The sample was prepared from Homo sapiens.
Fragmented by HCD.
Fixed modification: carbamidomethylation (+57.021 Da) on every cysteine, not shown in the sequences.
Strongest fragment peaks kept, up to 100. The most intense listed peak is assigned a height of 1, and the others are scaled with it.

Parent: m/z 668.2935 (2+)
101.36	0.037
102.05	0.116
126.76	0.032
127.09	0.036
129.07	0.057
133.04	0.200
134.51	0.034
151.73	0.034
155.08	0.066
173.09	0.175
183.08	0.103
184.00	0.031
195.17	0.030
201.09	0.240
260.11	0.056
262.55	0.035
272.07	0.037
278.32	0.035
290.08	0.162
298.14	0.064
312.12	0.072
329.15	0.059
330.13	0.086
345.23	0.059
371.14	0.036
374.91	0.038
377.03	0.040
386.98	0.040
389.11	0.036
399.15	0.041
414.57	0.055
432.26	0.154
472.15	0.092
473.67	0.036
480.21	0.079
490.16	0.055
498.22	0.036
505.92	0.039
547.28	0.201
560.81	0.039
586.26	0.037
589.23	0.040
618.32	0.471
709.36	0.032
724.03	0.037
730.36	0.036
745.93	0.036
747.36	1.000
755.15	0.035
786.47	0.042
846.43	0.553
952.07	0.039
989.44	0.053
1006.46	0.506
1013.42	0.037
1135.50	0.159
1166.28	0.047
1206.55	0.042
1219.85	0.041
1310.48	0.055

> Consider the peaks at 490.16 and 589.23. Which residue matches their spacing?
The two peaks differ by 99.07; this matches valine (V), residue mass 99.07.

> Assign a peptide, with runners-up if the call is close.
1. EAECVEADSGRL - 99%

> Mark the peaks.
{"y_3": 345.23, "y_4": 432.26, "y_5": 547.28, "y_6": 618.32, "y_7": 747.36, "y_8": 846.43, "y_9": 1006.46, "y_10": 1135.50, "y_11": 1206.55, "b_2": 201.09, "b_3": 330.13, "b_4": 490.16, "b_5": 589.23, "y_9-NH3": 989.44, "b_2-H2O": 183.08, "b_3-H2O": 312.12, "b_4-H2O": 472.15, "a_1": 102.05, "a_2": 173.09, "internal CV": 260.11, "internal EC-H2O": 272.07, "internal EC": 290.08, "imm(C(cam))": 133.04}

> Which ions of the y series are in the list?
y3, y4, y5, y6, y7, y8, y9, y10 and y11.